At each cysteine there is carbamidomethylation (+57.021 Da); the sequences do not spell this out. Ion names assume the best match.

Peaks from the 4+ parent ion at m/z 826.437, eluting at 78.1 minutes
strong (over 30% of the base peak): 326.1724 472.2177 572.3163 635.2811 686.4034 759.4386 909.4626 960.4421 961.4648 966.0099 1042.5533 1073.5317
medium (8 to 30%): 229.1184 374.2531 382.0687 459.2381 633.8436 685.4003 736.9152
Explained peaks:
374.25  y3+
736.92  y13++
909.46  y16++
966.01  y17++
459.24  b4+
572.32  b5+
685.40  b6+
1042.55  b9+
229.12  int LD
Best candidate: [-17.0265]-QPHILLLDEATSALDTESEKVVQEALDKAR, 0.90
Molecular formula: C143H236N38O51
Theoretical neutral mass: 3301.7042 Da
Measured neutral mass: 3301.719 Da
Residues whose order the peaks leave open: Q1-I4, L7-E9, A10-A13, D15-E17, S18-D27, K28-R30

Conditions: Organism(s): Mus musculus. Sample details: strain: GAN-KP gastric cancer cells; material: extracellular vesicles from conditioned medium. Digestion of the proteins employed trypsin. The mass spectrometer used for acquisition was Q Exactive.